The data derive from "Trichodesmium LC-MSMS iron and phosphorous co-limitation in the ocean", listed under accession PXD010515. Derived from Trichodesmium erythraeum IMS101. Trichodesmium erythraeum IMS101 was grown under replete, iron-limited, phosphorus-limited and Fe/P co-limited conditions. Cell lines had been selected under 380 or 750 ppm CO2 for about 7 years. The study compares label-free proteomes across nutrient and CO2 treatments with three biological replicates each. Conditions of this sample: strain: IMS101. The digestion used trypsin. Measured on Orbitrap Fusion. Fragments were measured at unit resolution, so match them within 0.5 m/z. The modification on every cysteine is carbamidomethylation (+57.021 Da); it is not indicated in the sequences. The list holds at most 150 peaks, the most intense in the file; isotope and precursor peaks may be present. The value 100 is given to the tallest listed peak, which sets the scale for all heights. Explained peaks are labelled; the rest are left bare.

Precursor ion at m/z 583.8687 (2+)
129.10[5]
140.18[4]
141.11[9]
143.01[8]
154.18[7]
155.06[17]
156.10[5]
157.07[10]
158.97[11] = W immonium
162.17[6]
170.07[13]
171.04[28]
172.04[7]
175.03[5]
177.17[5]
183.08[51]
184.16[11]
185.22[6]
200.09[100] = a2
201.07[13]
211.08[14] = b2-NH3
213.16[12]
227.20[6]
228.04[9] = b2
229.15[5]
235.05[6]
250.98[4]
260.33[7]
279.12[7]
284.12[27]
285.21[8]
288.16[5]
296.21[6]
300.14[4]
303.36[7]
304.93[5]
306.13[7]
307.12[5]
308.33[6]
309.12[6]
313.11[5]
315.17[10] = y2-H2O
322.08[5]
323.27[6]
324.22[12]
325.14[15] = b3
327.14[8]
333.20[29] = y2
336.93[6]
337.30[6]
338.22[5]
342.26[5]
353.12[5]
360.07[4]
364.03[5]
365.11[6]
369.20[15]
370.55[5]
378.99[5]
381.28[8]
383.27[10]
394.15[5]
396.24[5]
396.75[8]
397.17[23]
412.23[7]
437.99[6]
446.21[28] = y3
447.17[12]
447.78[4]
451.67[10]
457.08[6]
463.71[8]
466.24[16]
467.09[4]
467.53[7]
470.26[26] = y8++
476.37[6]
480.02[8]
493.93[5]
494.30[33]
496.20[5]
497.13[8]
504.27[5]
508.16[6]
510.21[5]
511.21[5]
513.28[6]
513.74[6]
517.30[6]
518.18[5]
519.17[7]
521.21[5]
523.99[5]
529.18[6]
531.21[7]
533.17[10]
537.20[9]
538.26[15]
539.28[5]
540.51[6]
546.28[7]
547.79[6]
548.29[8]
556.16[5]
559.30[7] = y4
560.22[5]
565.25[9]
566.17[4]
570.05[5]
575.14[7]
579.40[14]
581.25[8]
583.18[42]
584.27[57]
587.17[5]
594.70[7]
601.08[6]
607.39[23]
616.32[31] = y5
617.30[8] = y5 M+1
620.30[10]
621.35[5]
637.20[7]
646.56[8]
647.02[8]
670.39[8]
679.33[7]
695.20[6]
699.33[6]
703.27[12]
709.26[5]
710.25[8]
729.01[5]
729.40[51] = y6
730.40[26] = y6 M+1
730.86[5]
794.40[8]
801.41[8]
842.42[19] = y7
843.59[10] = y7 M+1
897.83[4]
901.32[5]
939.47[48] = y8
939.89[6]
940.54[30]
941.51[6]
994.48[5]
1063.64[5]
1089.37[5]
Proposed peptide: NLPILGLLWK
Confidence: 99%
Next best: nothing close
Modifications: none
Bonds covered: 7 of 9
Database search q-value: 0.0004
Observed mass: 1165.723 Da